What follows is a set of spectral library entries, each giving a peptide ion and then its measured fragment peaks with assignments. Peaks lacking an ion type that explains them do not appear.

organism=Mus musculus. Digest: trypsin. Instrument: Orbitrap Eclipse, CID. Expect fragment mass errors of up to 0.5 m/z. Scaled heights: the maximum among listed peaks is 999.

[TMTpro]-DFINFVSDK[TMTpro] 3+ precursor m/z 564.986
* 376.89	40 = y4 2+
* 450.27	34 = y5 2+
* 451.37	154 = y1
* 471.45	391 = b5 2+
* 498.39	27 = y6-H2O 2+
* 520.93	999 = b6 2+
* 548.34	20 = y2-H2O
* 621.95	31 = b8 2+
* 635.38	52 = y3-H2O
* 636.32	11 = y3-H2O iso1
* 652.38	25 = a3
* 653.47	584 = y3
* 680.56	43 = b3
* 752.51	52 = y4
* 794.46	125 = b4
* 795.52	18 = b4 iso1
* 941.49	127 = b5
* 942.49	21 = b5 iso1
P(correct): 0.99